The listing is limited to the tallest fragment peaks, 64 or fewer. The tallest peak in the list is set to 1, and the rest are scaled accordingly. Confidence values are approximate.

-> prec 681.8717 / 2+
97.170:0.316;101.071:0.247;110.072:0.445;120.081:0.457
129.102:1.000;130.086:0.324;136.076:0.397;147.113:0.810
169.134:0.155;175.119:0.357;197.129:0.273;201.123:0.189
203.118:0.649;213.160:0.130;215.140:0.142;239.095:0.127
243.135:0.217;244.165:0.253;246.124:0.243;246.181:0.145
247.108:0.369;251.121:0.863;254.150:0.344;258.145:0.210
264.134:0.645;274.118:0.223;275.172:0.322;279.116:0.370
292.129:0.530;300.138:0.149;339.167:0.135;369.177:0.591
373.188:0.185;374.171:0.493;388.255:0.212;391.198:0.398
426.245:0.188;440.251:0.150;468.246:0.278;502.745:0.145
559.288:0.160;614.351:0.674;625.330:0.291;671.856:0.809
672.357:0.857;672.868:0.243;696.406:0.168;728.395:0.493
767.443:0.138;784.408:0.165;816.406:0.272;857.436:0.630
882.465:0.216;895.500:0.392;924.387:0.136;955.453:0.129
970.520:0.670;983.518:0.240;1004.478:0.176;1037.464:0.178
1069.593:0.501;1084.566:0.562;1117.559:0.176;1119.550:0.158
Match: [+26.0157]-IGGDVAQHAELVK (low)
Annotation: immonium Q (101.071), immonium H (110.072), y1-18 (129.102), y1-17 (130.086), y1 (147.113), a2 (169.134), b2 (197.129), y2 (246.181), b3 (254.150), b4 (369.177), a5 (440.251), b5 (468.246), b10^2 (502.745), b11^2 (559.288), p-18^2 (672.868), y6 (696.406), b9-18 (857.436), y8 (895.500), b10 (1004.478), b11 (1117.559)

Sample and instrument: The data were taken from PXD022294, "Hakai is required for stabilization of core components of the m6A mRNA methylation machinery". Sample: Drosophila melanogaster. For digestion, trypsin was used. Instrument used: Q Exactive Plus. Fragmentation used: HCD.